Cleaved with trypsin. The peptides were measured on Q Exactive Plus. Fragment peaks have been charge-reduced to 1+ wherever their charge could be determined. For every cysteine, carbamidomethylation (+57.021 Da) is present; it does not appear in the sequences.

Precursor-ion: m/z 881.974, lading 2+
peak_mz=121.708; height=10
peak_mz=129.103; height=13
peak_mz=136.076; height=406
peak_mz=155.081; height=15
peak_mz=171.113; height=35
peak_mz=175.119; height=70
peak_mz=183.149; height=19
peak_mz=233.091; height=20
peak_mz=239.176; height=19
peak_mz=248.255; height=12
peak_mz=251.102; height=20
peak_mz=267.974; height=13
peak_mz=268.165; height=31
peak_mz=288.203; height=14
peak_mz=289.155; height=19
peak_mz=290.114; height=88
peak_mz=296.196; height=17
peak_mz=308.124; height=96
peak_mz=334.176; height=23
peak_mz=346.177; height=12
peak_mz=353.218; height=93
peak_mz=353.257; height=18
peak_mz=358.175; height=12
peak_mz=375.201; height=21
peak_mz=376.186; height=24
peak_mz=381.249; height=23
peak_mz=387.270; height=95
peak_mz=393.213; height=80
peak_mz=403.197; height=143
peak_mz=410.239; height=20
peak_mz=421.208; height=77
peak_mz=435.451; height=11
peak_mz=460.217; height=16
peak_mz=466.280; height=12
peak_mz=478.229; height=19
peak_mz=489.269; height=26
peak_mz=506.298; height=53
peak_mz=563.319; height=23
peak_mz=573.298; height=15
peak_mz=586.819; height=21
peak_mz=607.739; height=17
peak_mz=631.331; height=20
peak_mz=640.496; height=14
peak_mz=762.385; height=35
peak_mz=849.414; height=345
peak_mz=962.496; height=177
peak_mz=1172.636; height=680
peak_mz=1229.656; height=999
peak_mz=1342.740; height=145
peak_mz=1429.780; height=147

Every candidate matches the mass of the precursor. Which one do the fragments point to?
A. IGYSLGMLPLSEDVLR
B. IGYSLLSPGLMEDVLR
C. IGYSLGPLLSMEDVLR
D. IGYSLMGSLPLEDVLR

The peptide is IGYSLGPLLSMEDVLR (C).

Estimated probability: 99%
Explained peaks: 175.119 [y1]; 288.203 [y2]; 387.270 [y3]; 762.385 [y6]; 849.414 [y7]; 962.496 [y8]; 1172.636 [y10]; 586.819 [y10²⁺]; 1229.656 [y11]; 1342.740 [y12]; 1429.780 [y13]; 171.113 [b2]; 334.176 [b3]; 421.208 [b4]; 403.197 [b4-H2O]; 573.298 [b6-H2O]; 393.213 [a4]; 155.081 [internal-GP]; 233.091 [internal-YS-H2O]; 251.102 [internal-YS]; 268.165 [internal-LGP]; 290.114 [internal-GYS-H2O]; 308.124 [internal-GYS]; 381.249 [internal-LGPL]; 136.076 [Imm-Y]